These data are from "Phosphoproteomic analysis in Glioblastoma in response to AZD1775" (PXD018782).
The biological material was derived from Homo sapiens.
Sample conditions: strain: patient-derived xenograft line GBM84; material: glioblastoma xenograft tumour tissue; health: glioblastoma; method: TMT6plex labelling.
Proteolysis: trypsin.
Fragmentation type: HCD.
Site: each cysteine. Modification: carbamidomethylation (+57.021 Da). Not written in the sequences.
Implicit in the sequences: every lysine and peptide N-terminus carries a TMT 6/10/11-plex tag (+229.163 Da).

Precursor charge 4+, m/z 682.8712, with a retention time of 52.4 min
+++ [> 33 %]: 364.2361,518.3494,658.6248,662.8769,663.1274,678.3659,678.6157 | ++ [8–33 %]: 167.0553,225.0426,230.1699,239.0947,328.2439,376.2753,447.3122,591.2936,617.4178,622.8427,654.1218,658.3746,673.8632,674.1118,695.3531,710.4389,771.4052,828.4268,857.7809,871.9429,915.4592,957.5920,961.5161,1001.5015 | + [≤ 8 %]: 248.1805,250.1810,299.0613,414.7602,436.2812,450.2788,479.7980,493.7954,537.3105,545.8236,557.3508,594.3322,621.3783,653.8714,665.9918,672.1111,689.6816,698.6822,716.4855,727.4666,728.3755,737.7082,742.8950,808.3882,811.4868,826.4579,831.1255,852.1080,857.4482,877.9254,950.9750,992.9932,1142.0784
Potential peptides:
  LRLDTASSNGY(+79.97)QRPGSVVAAK (0.99)
PTMs: phosphorylation on Y11
Elemental formula: C109[13C]8H197N32[15N]2O38P
Theoretical neutral mass: 2727.4475 Da
Intensity explained: 64%
Bonds covered: 16 of 20
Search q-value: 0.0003
Protein's organism: Homo sapiens
Measured neutral mass: 2727.456 Da
Residues whose order the peaks leave open: L1-R2, L3-D4, P14-S16
Ion assignments: y1 376.2753 | y2 447.3122 | y3 518.3494 | y4 617.4178 | y5 716.4855 | y8 957.5920 | y9^2+ 557.3508 | y10^2+ 621.3783 | y11^2+ 742.8950 | y12^2+ 771.4052 | y13^2+ 828.4268 | y14^2+ 871.9429 | y15^2+ 915.4592 | y16^2+ 950.9750 | y17^2+ 1001.5015 | b2^2+ 250.1810 | b4 727.4666 | b4^2+ 364.2361 | b5^2+ 414.7602 | b6^2+ 450.2788 | b7^2+ 493.7954 | b8^2+ 537.3105 | b9^2+ 594.3322 | b10^2+ 622.8427 | b12^2+ 808.3882 | b13^3+ 591.2936 | b18^3+ 737.7082 | y17-17^2+ 992.9932 | b4-17 710.4389 | b5-17 811.4868 | b13-17^2+ 877.9254 | precursor-98^4+ 658.3746 | precursor-18^4+ 678.3659 | precursor-17^4+ 678.6157 | intact tag 230.1699 | precursor-98^4+ M+1 658.6248